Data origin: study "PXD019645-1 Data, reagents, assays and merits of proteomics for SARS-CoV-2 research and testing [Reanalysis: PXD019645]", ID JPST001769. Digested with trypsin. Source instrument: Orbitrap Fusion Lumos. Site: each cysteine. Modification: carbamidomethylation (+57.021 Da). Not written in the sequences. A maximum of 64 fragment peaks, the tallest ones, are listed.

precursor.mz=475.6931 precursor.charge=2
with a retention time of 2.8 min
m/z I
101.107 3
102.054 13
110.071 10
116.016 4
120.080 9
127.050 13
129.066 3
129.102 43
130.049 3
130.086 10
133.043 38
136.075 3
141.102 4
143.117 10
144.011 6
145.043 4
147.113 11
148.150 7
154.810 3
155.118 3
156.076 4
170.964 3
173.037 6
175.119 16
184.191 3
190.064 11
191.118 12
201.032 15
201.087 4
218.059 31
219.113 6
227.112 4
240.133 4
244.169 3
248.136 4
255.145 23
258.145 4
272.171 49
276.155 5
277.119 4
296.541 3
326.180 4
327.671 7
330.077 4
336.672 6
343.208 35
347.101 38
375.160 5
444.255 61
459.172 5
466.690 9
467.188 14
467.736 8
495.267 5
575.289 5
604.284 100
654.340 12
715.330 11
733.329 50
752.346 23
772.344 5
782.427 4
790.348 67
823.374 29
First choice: CGECTAPR (confident)
Chemical formula: C35H59N13O14S2; Precursor mass error: -3.1 ppm; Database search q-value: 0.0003
Fragment annotation:
ion	m/z
y_5	604.284
y_7	790.348
y_4	444.255
y_6	733.329
y_2	272.171
a_1	133.043
b_3	347.101
y_3	343.208
b_2	218.059
y_2-NH3	255.145
y_1	175.119
imm E	102.054
a_2	190.064
precursor-H2O 2+	466.690
y_7-H2O	772.344
y_3-NH3	326.180